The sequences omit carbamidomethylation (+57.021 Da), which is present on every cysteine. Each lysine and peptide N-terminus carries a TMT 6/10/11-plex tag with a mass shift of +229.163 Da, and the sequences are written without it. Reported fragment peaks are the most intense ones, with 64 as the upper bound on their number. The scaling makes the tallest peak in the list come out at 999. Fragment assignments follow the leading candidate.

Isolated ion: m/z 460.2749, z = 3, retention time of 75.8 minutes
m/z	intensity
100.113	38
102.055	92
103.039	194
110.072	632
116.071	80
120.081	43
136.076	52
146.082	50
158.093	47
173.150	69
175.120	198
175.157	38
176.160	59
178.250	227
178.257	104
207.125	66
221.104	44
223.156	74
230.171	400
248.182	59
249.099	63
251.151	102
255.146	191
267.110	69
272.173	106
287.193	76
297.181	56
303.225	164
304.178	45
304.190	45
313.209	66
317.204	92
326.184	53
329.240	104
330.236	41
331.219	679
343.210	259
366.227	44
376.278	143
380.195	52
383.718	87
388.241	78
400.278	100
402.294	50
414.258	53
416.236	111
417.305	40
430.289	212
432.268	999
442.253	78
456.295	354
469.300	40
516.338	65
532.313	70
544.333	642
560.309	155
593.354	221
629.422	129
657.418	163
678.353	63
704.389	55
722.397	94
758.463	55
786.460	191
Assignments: y1 at 175.120, y2 at 272.173, y3 at 343.210, y4 at 456.295, y5 at 593.354, y5++ at 297.181, y6 at 722.397, b1 at 317.204, b2 at 430.289, b3 at 544.333, b4 at 657.418, b5 at 786.460, y1-NH3 at 158.093, y2-NH3 at 255.146, y3-NH3 at 326.184, y6-H2O at 704.389, a2 at 402.294, a3 at 516.338, a4 at 629.422, a5 at 758.463, int(HL-CO) at 223.156, int(EH-H2O) at 249.099, int(HL) at 251.151, int(EH) at 267.110, int(IEH) at 380.195, immonium E at 102.055, immonium H at 110.072, whole tag at 230.171
Putative peptide: SLNIEHLAPR
How sure: 99%
Mass error: +7.0 ppm; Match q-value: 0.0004; Protein match: ABC transporter related (Dhaf_0027, B8FXZ1); Species: Desulfitobacterium hafniense; Measured neutral mass: 1377.803 Da; Stretches of unproven order: none

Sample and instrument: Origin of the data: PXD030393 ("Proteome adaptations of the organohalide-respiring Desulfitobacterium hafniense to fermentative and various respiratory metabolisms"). Species: Desulfitobacterium hafniense DCB-2. Protein cleavage by trypsin. Mass spectrometer Orbitrap Fusion Lumos, fragmentation HCD.